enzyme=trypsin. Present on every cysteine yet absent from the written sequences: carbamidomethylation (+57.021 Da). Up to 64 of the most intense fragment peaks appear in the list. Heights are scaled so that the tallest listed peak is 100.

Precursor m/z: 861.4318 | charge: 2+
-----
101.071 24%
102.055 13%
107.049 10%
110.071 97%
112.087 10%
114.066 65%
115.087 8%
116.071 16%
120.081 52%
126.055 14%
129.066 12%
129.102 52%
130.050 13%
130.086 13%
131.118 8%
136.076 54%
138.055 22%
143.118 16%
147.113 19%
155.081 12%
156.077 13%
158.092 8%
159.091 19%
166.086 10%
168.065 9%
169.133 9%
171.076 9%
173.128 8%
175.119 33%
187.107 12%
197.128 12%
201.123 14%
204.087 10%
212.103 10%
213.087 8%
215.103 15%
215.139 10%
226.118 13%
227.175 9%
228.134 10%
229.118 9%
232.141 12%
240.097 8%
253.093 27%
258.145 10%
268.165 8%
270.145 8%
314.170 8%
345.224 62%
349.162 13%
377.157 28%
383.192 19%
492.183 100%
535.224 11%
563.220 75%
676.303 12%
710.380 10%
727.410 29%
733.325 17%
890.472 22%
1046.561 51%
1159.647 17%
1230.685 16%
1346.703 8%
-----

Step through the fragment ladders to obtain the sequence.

The uncharged mass of the precursor at m/z 861.4318 (2+) is 1720.849 Da.

y series read C-terminus first; origin at water plus a proton (19.018):
y1 175.119: +156.101 = R
y2 232.141: +57.022 = G
y3 345.224: +113.083 = L/I
y 727.410: +382.186 = a stretch that the mass alone does not identify
y 890.472: +163.062 = Y
y 1046.561: +156.089 = a gap that may be R, or G + V (this step gives no order)
y 1159.647: +113.086 = L/I
y 1230.685: +71.038 = A
Last y -> MH+ (whole peptide): 491.17 = a stretch that the mass alone does not identify

b ions in order from the N-terminus, measured from a proton (1.007):
b 240.097: +239.090 = a stretch that the mass alone does not identify
b 377.157: +137.060 = H
b 492.183: +115.026 = D
b 563.220: +71.037 = A
b 676.303: +113.083 = L/I
b 733.325: +57.022 = G

Given the precursor mass, the b ion at 733.325 and the y ion at 890.472 break bonds that are 99.07 apart: V

From these steps alone: [239.090 Da]HDALGVY[382.186 Da]LGR. L stands for leucine or isoleucine, which have the same mass.

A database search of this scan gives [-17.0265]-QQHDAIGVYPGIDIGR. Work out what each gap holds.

239.090 Da is [-17.0265]-QQ, whose residues add up to 239.091.
382.186 Da is PGID, whose residues add up to 382.185.
The peptide's calculated mass is 1720.853 Da.

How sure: near certain
Fragment ions:
101.071 → Imm-Q
110.071 → Imm-H
112.087 → Imm-R-NH3
136.076 → Imm-Y
155.081 → internal-PG
158.092 → y1-NH3+
175.119 → y1+
201.123 → internal-ID-CO
212.103 → a2+
229.118 → internal-ID
232.141 → y2+
240.097 → b2+
253.093 → internal-HD
268.165 → internal-PGI
345.224 → y3+
349.162 → a3+
377.157 → b3+
383.192 → internal-PGID
492.183 → b4+
535.224 → a5+
563.220 → b5+
676.303 → b6+
710.380 → y7-NH3+
727.410 → y7+
733.325 → b7+
890.472 → y8+
1046.561 → y10+
1159.647 → y11+
1230.685 → y12+